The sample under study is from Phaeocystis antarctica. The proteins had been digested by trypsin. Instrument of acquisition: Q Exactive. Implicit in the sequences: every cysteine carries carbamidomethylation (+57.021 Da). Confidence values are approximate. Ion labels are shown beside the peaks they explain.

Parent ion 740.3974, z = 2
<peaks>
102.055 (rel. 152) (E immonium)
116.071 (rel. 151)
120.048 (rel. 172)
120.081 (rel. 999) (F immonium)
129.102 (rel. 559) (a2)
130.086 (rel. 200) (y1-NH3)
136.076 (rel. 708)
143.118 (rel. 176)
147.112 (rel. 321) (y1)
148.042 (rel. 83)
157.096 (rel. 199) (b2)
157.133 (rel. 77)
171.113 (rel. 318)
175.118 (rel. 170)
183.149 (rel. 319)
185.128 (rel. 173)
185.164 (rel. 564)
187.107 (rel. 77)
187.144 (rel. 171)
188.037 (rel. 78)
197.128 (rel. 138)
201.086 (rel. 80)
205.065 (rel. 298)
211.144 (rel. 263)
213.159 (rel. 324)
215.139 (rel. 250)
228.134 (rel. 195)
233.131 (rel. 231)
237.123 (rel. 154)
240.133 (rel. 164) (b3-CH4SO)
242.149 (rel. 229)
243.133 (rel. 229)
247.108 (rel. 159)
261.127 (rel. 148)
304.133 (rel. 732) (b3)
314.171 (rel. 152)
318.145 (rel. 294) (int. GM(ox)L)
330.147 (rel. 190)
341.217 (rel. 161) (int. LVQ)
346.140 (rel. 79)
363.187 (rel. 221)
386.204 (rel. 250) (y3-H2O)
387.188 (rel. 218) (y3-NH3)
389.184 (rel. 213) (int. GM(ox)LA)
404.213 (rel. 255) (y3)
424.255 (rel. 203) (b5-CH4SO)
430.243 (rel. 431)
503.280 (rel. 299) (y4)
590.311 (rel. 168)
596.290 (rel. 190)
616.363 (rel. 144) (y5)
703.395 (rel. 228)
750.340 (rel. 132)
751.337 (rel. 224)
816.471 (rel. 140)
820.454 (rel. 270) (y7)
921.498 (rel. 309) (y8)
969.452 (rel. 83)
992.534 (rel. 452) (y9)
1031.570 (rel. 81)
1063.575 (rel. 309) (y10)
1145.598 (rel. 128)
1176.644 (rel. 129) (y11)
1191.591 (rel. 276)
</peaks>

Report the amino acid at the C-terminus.
Residue: lysine (K).

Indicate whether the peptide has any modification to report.
Yes, the peptide bears oxidation on M3.

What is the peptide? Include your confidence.
VGM(ox)LAATGFLVQEK (almost certain)
Probably mixed in: STFNNTIINITDK/2 at m/z 740.88, with y3 (363.19), y5 (590.31), y6 (703.40), y9 (1031.57)